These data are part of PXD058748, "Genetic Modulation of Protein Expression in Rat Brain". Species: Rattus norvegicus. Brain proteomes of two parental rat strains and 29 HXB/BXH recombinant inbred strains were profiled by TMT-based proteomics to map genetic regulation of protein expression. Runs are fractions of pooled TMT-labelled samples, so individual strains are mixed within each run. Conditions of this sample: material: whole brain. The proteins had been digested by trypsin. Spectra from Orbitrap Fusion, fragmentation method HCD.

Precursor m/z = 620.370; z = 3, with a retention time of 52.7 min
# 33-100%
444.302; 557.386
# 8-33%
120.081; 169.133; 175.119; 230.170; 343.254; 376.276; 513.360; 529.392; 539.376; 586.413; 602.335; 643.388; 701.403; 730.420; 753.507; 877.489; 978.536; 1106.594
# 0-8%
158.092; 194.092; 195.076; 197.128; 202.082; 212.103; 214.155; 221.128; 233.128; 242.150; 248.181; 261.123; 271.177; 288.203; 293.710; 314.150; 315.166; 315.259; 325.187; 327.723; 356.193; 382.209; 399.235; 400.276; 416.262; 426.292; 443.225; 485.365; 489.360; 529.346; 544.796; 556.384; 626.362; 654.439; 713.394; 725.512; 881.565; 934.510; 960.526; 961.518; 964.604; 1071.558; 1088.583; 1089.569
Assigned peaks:
| m/z | ion |
|---|---|
| 175.119 | y1 |
| 288.203 | y2 |
| 416.262 | y3 |
| 529.346 | y4 |
| 643.388 | y5 |
| 730.420 | y6 |
| 877.489 | y7 |
| 978.536 | y8 |
| 1106.594 | y9 |
| 343.254 | b1 |
| 444.302 | b2 |
| 557.386 | b3 |
| 654.439 | b4 |
| 753.507 | b5 |
| 881.565 | b6 |
| 158.092 | y1-NH3 |
| 271.177 | y2-NH3 |
| 399.235 | y3-NH3 |
| 626.362 | y5-NH3 |
| 713.394 | y6-NH3 |
| 960.526 | y8-H2O |
| 961.518 | y8-NH3 |
| 1088.583 | y9-H2O |
| 1089.569 | y9-NH3 |
| 544.796 | y9-H2O²⁺ |
| 426.292 | b2-H2O |
| 539.376 | b3-H2O |
| 964.604 | b7-H2O |
| 315.259 | a1 |
| 529.392 | a3 |
| 725.512 | a5 |
| 169.133 | int PV-CO |
| 197.128 | int PV |
| 202.082 | int SN |
| 214.155 | int LQ-CO |
| 242.150 | int LQ |
| 315.166 | int SNL |
| 325.187 | int PVQ |
| 356.193 | int NLQ |
| 443.225 | int SNLQ |
| 120.081 | imm F |
| 230.170 | whole tag |
Call: [TMT6plex]-ITIPVQTFSNLQIR
Probability: 99%
Molecular formula: C82[13C]4H144N21[15N]O23
Order not fixed by the main ion series: none